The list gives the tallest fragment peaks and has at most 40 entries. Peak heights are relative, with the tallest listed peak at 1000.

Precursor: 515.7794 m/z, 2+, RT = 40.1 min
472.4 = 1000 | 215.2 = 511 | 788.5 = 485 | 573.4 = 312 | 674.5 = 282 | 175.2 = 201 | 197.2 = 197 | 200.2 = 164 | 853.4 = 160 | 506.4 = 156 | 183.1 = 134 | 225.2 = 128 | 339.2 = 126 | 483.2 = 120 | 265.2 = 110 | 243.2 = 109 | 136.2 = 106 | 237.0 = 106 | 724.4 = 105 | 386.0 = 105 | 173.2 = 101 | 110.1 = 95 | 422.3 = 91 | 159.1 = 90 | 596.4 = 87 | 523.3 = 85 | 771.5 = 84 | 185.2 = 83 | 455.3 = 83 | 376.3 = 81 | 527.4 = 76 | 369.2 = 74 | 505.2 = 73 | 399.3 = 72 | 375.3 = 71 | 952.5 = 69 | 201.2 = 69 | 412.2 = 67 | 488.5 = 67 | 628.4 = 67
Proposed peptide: ELNTTPSLR (confidence 99%)
Modified residues: none; Chemical formula: C43H75N13O16; Error: -1.2 ppm; Intensity explained: 57%; Backbone bonds with an ion: 6 of 8; Precursor neutral mass: 1029.544 Da
Interpreted peaks:
  175.2 y1
  375.3 y3
  472.4 y4
  237.0 y4^2
  573.4 y5
  674.5 y6
  788.5 y7
  243.2 b2
  455.3 y4-17
  771.5 y7-17
  225.2 b2-18
  339.2 b3-18
  215.2 a2
  628.4 a6

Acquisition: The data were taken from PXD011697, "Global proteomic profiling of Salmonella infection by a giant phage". Conditions of this sample: organism: Salmonella enterica serovar Typhimurium; material: cells; medium: M9CA medium with glucose. The proteins were cleaved with trypsin. Run on Orbitrap Fusion Lumos. Fragment m/z values are accurate only to about 0.5.